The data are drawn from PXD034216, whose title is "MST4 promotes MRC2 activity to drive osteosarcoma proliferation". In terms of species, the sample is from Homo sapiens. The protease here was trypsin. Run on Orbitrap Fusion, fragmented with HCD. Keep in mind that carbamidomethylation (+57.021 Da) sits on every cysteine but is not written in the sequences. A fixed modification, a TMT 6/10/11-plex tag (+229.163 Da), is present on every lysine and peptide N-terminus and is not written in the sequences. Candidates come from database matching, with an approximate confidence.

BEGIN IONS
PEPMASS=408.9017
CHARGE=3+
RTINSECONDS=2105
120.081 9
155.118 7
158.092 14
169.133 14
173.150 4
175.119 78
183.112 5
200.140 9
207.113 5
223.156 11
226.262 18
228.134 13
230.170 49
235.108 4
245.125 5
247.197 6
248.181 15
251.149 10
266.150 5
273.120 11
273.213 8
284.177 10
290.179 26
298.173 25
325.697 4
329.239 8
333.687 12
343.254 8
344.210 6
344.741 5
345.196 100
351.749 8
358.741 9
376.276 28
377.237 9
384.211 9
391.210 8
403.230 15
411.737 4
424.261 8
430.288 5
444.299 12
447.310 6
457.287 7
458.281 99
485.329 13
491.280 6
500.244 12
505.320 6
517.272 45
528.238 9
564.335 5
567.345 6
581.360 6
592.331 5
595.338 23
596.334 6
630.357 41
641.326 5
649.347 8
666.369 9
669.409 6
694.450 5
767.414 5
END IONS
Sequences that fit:
1) N[Deamidated]IHLNLDR (prob. 0.99)
Monoisotopic mass: 1223.6825 Da
Precursor error: +0.6 ppm
Bonds covered: 6 of 7
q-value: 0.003
Residues whose order the peaks leave open: L6-D7
Peak annotations:
175.119  y1
403.230  y3
517.272  y4
630.357  y5
767.414  y6
384.211  y6^2+
345.196  b1
458.281  b2
595.338  b3
298.173  b3^2+
411.737  b5^2+
158.092  y1-NH3
273.120  y2-NH3
500.244  y4-NH3
430.288  a2
567.345  a3
200.140  LN-CO internal
223.156  IH-CO internal
228.134  LN internal
251.149  IH internal
230.170  cleaved tag